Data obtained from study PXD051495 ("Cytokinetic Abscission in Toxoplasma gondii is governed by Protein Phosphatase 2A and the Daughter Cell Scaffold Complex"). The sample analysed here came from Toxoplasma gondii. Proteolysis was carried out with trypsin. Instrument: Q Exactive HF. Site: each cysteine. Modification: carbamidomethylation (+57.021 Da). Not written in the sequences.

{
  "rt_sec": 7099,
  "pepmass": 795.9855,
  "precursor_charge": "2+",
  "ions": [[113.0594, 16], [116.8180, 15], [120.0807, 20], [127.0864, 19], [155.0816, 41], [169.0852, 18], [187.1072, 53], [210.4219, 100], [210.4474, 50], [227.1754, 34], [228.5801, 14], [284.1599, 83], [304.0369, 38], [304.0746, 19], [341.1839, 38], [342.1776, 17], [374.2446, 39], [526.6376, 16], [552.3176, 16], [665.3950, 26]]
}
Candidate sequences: {"LIFIPINNILVGPPA": "probable"}
Elemental formula: C78H127N17O18; Explained intensity: 49%; Bond coverage: 5 of 14; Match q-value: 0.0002; From protein: Protein translocation complex, SEC61 gamma subunit (TGME49_230380, A0A125YZ70); Location: 135-149; Order not fixed by the main ion series: I4-V11, P14-A15
Peak labels:
| m/z | ion |
|---|---|
| 187.1072 | y2 |
| 284.1599 | y3 |
| 341.1839 | y4 |
| 227.1754 | b2 |
| 374.2446 | b3 |
| 342.1776 | internal-INN |
| 552.3176 | internal-PINNI |
| 665.3950 | internal-PINNIL |
| 120.0807 | immonium F |